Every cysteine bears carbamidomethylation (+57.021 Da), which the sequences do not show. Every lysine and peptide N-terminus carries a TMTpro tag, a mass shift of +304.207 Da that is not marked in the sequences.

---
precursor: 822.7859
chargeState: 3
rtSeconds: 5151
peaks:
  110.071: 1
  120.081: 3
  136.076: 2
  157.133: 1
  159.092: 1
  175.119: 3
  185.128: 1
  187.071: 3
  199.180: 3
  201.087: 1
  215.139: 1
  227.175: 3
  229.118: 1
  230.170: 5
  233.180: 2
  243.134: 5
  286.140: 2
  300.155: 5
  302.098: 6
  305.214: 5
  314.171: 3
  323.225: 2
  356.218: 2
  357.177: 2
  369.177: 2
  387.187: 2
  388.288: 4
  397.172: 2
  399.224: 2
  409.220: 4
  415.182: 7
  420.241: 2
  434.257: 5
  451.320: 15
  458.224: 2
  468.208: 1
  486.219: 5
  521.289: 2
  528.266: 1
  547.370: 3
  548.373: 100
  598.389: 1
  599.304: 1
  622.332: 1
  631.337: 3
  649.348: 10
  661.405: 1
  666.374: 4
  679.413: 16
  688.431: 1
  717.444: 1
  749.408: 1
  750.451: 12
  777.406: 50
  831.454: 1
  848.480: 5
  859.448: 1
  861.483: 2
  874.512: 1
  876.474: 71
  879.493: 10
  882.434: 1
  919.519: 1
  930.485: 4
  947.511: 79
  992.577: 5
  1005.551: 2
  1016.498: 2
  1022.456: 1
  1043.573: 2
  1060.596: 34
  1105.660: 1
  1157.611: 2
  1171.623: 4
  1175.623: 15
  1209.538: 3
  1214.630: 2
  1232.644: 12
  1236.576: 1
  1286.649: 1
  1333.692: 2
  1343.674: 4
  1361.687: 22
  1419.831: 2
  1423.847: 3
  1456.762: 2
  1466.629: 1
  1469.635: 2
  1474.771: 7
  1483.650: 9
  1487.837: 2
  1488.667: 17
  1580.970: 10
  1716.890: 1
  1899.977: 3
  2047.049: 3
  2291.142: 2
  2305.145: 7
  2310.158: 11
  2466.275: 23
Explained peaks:
- 548.373: y2
- 947.511: b6
- 876.474: b5
- 777.406: b4
- 1060.596: b7
- 1361.687: b10
- 679.413: y3
- 451.320: y1
- 1175.623: b8
- 750.451: y4
- 1232.644: b9
- 649.348: b3
- 879.493: y5
- 415.182: int. LDGE
- 1474.771: b11
- 302.098: int. DGE
- 243.134: int. EL
- 305.214: whole tag
- 992.577: y6
- 848.480: a5
- 300.155: int. ALD
- 434.257: b1
- 1343.674: b10-H2O
- 930.485: b6-NH3
- 199.180: int. LL-CO
- 631.337: b3-H2O
- 227.175: int. LL
- 187.071: int. GE
- 314.171: int. LEA
- 357.177: int. ALDG
- 286.140: int. LDG
- 356.218: int. ELL
- 1043.573: b7-NH3
- 521.289: b2
- 861.483: y5-H2O
- 1333.692: a10
- 1456.762: b11-H2O
- 399.224: int. VALD
- 1157.611: b8-H2O
- 1214.630: b9-H2O
- 749.408: a4
- 1716.890: b13
- 229.118: int. LD
- 157.133: int. AL-CO
- 185.128: int. AL
- 215.139: int. EL-CO
- 661.405: y3-H2O
- 201.087: int. EA
- 919.519: a6
- 1105.660: y7
- 859.448: b5-NH3
Sequences that fit:
1) ESQQVALDGELLEAMPK (prob. 99%)
Modified residues: only the fixed ones | Chemical formula: C95[13C]14H182N22[15N]4O35S | Calculated mass: 2465.3333 Da | Explained intensity: 77% | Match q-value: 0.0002 | From protein: Ectopic P-granules 5 autophagy tethering factor (Epg5, A0A0G2JZ84) | Position in protein: 1551-1567

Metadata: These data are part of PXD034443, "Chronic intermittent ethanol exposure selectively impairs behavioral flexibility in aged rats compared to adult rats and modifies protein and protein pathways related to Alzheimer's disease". Sample species: Rattus norvegicus. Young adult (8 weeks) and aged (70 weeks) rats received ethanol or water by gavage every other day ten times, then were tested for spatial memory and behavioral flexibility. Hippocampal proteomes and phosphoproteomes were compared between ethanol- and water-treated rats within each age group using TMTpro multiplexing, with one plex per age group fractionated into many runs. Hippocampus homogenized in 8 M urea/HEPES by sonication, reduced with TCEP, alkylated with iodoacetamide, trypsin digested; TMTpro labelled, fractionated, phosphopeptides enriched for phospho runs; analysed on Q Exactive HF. Experimental condition: material: hippocampus; time: young adult (8 weeks old at start); tmt mix: ethanol gavage and water gavage rats; fraction: 17. The enzyme used for digestion was trypsin. Instrument = Q Exactive HF.